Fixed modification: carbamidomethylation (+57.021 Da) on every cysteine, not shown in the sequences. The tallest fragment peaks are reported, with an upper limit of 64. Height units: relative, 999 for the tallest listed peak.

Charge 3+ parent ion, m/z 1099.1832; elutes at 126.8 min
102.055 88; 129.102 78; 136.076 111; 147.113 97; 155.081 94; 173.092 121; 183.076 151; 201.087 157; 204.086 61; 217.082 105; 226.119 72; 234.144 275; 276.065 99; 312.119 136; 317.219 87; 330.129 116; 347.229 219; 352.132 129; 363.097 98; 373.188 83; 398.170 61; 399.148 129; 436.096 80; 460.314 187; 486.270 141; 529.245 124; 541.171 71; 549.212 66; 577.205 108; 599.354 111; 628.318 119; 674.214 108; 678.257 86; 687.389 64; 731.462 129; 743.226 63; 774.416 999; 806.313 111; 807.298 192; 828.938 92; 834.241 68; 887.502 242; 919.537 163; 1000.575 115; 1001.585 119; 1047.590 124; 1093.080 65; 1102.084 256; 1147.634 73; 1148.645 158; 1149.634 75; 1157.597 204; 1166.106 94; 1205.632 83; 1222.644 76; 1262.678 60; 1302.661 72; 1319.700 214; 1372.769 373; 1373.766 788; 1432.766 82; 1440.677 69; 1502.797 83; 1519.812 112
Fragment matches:
y1 +K	147.113
y2 +S	234.144
y3 +I	347.229
y4 +L	460.314
y7 +GTL	731.462
y9 +GM	919.537
y11 +GA	1047.590
y12 +T	1148.645
y14 +GG	1262.678
y15 +G	1319.700
y16 +L	1432.766
y17 +S	1519.812
y18 2+ +H	828.938
y23 2+	1102.084
y24 2+ +Q	1166.106
y25 2+ +I	1222.644
y26 2+ +C	1302.661
b2 +EA	201.087
b3 +E	330.129
y1-H2O	129.102
y17-NH3	1502.797
y23-H2O 2+	1093.080
y24-NH3 2+	1157.597
b2-H2O	183.076
b3-H2O	312.119
b4-H2O	399.148
b6-H2O	674.214
b7-H2O	834.241
a1	102.055
a2	173.092
int(ES)	217.082
int(CD)	276.065
int(SCD)	363.097
int(CDC)	436.096
Candidates:
1) EAESCDCIQGFQLTHSLGGGTGAGMGTLLISK: very strong
Mods: only the fixed ones; Calculated monoisotopic mass: 3294.5319 Da; Bond coverage: 19 of 31; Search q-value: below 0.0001; From protein: Tubulin beta chain (DPMN_116529, A0A9D4KN71); Location: 123-154; Stretches of unproven order: E1-A2, S4-D6, G10-T14, G22-A23, G24-M25, G26-L28

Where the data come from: The biological material was derived from Dreissena rostriformis bugensis. Digestion protease: trypsin. Instrument of acquisition: Q Exactive HF-X.